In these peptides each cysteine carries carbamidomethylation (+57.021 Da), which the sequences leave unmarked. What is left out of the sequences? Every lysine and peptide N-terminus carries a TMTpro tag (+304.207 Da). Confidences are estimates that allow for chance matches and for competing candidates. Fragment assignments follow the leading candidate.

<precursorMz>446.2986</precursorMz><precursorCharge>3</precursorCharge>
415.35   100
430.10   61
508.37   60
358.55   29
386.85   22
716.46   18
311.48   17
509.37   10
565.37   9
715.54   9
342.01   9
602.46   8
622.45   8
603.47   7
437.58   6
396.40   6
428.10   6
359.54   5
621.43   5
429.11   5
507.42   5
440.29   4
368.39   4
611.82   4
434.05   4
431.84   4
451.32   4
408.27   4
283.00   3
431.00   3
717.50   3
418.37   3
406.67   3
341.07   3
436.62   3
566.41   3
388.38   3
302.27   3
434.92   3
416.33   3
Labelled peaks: y4^2 311.48, b4^2 358.55, y5^2 368.39, b5^2 386.85, b6^2 415.35, b1 418.37, y1 451.32, y2 508.37, y2 M+1 509.37, y3 565.37, y3 M+1 566.41, b3 602.46, y4 622.45, b4 715.54
First choice: IALLGGGK
Probability correct: 0.99
Intensity explained: 61%
Cleavages seen: 6 of 7
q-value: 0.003
Organism: Homo sapiens
Measured neutral mass: 1335.874 Da
Residues the ladder does not order: A2-L3

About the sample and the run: Sample origin: Homo sapiens. Recorded for this sample: material: retina (macular punch inferior to fovea); mixed in multiplex: post-mortem interval 12 h and 18 h, 7 donors; fraction: high pH fraction 40% acetonitrile. Proteolysis was carried out with trypsin. Which instrument and fragmentation? Orbitrap Eclipse and CID. Fragment tolerance: 0.5 m/z.